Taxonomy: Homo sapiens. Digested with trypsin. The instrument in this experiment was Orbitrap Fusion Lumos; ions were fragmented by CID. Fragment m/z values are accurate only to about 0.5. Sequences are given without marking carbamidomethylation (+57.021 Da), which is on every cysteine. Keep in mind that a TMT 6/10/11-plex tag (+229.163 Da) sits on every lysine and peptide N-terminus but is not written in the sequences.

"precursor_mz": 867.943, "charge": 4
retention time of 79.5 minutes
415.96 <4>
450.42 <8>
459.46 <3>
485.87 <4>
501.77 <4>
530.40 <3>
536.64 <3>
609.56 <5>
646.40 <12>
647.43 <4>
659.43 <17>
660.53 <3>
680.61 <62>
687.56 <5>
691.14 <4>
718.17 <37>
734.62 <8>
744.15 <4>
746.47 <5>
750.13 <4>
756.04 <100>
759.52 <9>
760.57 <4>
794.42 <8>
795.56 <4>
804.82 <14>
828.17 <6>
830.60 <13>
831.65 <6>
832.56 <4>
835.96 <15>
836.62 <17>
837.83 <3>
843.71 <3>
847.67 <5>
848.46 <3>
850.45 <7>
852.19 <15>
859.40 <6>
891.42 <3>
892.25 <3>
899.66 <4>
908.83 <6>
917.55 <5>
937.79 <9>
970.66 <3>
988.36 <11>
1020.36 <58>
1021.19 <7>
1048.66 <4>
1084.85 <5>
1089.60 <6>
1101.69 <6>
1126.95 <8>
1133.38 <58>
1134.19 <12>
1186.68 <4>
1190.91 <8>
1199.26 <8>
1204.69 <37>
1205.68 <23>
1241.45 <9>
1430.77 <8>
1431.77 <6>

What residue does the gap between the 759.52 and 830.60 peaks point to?
The peaks are 71.08 apart, matching alanine (A) with residue mass 71.04.

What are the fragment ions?
  659.43 y4
  746.47 y5
  609.56 y9^2
  687.56 y10^2
  804.82 y12^2
  891.42 y14^2
  1020.36 y16^2
  680.61 y16^3
  1133.38 y18^2
  1190.91 y19^2
  1241.45 y20^2
  646.40 b4
  759.52 b5
  830.60 b6
  917.55 b7
  1089.60 b9
  1204.69 b10
  1430.77 b12
  1048.66 b18^2
  1126.95 b19^2
  937.79 b24^3
  970.66 b8-H2O
  1186.68 b10-H2O
  756.04 y18^3 or y11^2
  647.43 b4 13C
  660.53 y4 13C
  760.57 b5 13C
  831.65 b6 13C
  1205.68 b10 13C
  1431.77 b12 13C

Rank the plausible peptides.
{"DTSLLASATDPEPCSSPHRPQM(ox)VSPVSK": "99%"}

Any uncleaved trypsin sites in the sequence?
There are none.